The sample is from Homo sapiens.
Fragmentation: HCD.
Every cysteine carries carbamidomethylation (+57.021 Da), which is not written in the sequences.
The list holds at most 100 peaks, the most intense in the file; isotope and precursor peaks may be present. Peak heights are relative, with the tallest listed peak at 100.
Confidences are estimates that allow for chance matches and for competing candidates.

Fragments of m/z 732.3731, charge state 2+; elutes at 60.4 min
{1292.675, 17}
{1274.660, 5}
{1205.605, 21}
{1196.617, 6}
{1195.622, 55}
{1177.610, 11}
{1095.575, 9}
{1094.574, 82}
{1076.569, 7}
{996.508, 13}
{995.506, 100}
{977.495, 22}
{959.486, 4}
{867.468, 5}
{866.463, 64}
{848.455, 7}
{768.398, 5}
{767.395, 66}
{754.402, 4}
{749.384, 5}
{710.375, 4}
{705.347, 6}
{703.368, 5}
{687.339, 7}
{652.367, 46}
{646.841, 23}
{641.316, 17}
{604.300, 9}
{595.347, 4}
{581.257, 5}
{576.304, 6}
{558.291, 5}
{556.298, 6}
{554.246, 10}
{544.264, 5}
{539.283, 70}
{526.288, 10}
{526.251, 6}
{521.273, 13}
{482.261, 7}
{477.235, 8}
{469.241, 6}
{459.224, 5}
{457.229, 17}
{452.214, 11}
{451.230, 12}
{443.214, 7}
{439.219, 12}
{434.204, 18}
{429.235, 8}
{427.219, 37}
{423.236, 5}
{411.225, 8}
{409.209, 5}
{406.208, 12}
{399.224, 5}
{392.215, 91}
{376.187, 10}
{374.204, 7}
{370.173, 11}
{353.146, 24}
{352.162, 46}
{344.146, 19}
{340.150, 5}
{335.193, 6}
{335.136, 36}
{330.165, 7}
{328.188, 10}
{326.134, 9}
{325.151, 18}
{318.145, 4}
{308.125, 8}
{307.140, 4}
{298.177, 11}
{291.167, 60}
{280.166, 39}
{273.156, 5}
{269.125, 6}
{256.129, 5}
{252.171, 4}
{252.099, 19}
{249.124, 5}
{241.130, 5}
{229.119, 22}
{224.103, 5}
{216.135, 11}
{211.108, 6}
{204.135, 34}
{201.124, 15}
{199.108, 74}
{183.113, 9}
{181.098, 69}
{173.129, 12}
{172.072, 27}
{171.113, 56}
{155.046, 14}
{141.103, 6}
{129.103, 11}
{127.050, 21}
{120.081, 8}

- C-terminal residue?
  The residue is glycine (G).

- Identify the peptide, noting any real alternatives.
  GNPTVEVDLFTSKG 0.99

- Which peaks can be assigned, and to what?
  imm. F (120.081); b2-NH3 (155.046); internal PT-CO (171.113); b2 (172.072); internal TV-CO (173.129); internal PT-H2O (181.098); internal TV-H2O (183.113); internal PT (199.108); internal TV (201.124); y2 (204.135); internal VE-H2O (211.108); internal SK (216.135); internal VE (229.119); a3 (241.130); internal FT (249.124); b3-NH3 (252.099); b3 (269.125); y3-H2O (273.156); internal PTV-H2O (280.166); y3 (291.167); internal PTV (298.177); internal EVD-H2O (326.134); internal VEV (328.188); internal TVE (330.165); internal EVD (344.146); b4-H2O (352.162); b4-NH3 (353.146); b4 (370.173); y4-H2O (374.204); internal DLF (376.187); y4 (392.215); internal PTVE (427.219); internal TVEV (429.235); internal VEVD (443.214); b5-H2O (451.230); b5-NH3 (452.214); internal EVDL (457.229); b5 (469.241); internal DLFT (477.235); y5-H2O (521.273); internal PTVEV (526.288); y5 (539.283); b6-NH3 (581.257); internal PTVEVD (641.316); y12^2 (646.841); y6 (652.367); y7-H2O (749.384); y7 (767.395); y7 M+1 (768.398); y8-H2O (848.455); y8 (866.463); y8 M+1 (867.468); y9-H2O (977.495); y9 (995.506); y9 M+1 (996.508); y10-H2O (1076.569); y10 (1094.574); y10 M+1 (1095.575); y11-H2O (1177.610); y11 (1195.622); y11 M+1 (1196.617); y12-H2O (1274.660); y12 (1292.675)

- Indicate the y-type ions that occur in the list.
  y2, y3, y4, y5, y6, y7, y8, y9, y10, y11 and y12.